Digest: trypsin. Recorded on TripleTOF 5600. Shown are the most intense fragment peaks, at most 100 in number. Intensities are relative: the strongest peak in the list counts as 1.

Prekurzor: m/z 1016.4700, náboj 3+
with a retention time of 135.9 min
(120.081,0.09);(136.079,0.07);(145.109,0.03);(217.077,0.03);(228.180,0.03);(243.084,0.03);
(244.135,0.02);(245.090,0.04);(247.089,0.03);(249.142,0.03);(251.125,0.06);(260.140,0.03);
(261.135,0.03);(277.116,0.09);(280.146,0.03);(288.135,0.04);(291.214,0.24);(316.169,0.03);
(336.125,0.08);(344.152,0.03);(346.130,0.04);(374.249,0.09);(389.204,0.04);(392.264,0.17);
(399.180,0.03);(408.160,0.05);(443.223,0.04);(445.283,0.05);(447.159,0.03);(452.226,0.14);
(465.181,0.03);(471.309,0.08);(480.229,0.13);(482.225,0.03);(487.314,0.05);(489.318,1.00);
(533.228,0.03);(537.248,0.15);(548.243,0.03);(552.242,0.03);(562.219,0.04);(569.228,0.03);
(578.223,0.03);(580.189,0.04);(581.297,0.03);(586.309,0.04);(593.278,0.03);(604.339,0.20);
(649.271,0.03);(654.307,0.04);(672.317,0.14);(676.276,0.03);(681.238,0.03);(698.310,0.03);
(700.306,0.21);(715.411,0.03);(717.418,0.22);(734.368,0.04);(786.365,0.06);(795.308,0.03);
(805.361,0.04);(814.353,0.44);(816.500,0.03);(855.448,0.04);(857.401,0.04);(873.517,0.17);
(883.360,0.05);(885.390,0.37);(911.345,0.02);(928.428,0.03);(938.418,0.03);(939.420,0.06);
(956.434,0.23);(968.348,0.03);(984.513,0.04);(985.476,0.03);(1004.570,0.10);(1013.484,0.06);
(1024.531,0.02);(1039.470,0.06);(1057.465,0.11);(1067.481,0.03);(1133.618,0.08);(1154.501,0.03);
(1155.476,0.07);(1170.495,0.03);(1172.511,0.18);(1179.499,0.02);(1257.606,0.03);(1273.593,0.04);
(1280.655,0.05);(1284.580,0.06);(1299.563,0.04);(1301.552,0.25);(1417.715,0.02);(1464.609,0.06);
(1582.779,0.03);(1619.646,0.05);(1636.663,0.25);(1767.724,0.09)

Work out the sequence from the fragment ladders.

A neutral mass of 3046.388 Da follows from the precursor at m/z 1016.4700 with charge 3+.

With water plus a proton (19.018) as the starting point, the y ladder from the C-terminus reads:
y1 291.214: +272.196 = K(+144.10)
y2 392.264: +101.050 = T
y3 489.318: +97.054 = P
y4 604.339: +115.021 = D
y5 717.418: +113.079 = L/I
y6 816.500: +99.082 = V
y7 873.517: +57.017 = G
y8 1004.570: +131.053 = M
y9 1133.618: +129.048 = E
Gap from the last y ion to MH+: 1913.78 = unidentified residues

Here is the b series, read from the N-terminus and starting from a proton (1.007):
b1 260.140: +259.133 = D with the terminal +144.10
b3 480.229: +220.089 = maybe G + Y; order not shown
b4 537.248: +57.019 = G
b5 700.306: +163.058 = Y
b6 814.353: +114.047 = N
b7 885.390: +71.037 = A
b8 956.434: +71.044 = A
b9 1057.465: +101.031 = T
b10 1172.511: +115.046 = D
b11 1301.552: +129.041 = E
b12 1464.609: +163.057 = Y
b14 1636.663: +172.054 = maybe D + G; order not shown

The complement of y 1133.618 lies 278.12 from b 1636.663: maybe F + M; order not shown

Reading, N- to C-terminus: (itraq4)-D[gap 220.089]GYNAATDEY[gap 172.054][gap 278.12]EMGVLDPTK(itraq4) (unresolved stretches are given as masses). Read L as L or I.

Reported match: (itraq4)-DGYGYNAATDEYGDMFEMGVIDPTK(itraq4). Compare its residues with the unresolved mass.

The gap of 220.089 is GY, calculated 220.085.
The gap of 172.054 is GD, calculated 172.048.
The gap of 278.12 is MF, calculated 278.109.
Calculated mass 3046.346 Da; observed 3046.388 Da.

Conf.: 0.99
Identified fragments: immonium F (120.081) | immonium Y (136.079) | tag ion (145.109) | b1 (260.140) | y1 (291.214) | y2-H2O (374.249) | y2 (392.264) | int MFE (408.160) | a3 (452.226) | int FEMG (465.181) | y3-H2O (471.309) | b3 (480.229) | y3 (489.318) | b4 (537.248) | y4 (604.339) | a5 (672.317) | b5 (700.306) | y5 (717.418) | b6 (814.353) | y6 (816.500) | a7 (857.401) | y7 (873.517) | b7 (885.390) | a8 (928.428) | y15^2+ (938.418) | b8-NH3 (939.420) | b8 (956.434) | y8 (1004.570) | b9-H2O (1039.470) | b9 (1057.465) | y9 (1133.618) | b10-H2O (1154.501) | b10-NH3 (1155.476) | b10 (1172.511) | y10 (1280.655) | y22^2+ (1284.580) | b11 (1301.552) | b12 (1464.609) | b14-NH3 (1619.646) | b14 (1636.663) | b15 (1767.724)